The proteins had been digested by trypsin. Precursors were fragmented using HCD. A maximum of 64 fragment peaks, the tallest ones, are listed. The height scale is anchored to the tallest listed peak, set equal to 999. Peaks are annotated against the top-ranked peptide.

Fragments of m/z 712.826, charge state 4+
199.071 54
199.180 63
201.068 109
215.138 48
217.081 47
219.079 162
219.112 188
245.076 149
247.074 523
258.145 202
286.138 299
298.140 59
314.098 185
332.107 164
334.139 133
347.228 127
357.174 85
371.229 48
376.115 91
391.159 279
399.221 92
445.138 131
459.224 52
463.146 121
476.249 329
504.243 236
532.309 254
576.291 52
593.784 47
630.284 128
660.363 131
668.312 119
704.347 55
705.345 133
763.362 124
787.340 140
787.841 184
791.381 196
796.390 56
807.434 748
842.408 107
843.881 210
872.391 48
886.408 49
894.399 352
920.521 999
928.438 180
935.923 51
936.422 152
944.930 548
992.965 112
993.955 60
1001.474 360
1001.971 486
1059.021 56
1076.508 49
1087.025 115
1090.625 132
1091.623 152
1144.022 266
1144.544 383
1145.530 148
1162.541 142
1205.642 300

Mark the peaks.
{"y4": 576.29, "y5": 704.35, "y6": 791.38, "y7": 928.44, "y12^2": 787.34, "y14^2": 894.40, "y15^2": 944.93, "y15^3": 630.28, "y16^2": 1001.47, "y19^2": 1144.02, "b2": 247.07, "b3": 376.12, "b4": 463.15, "b11": 1162.54, "b15^2": 843.88, "y9-18": 1144.54, "y9-17": 1145.53, "y15-18^2": 935.92, "y15-17^2": 936.42, "y16-17^2": 992.97, "b4-18": 445.14, "a2": 219.08, "internal N[+0.9840]GI": 286.14, "internal DES-18": 314.10, "internal DES": 332.11, "internal N[+0.9840]GIL": 399.22, "y12^2 isotope": 787.84, "y16^2 isotope": 1001.97}

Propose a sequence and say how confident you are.
1. MDESVN[+0.9840]GILTTLC[+57.0215]NHSFHSQC[+57.0215]LQR: 99%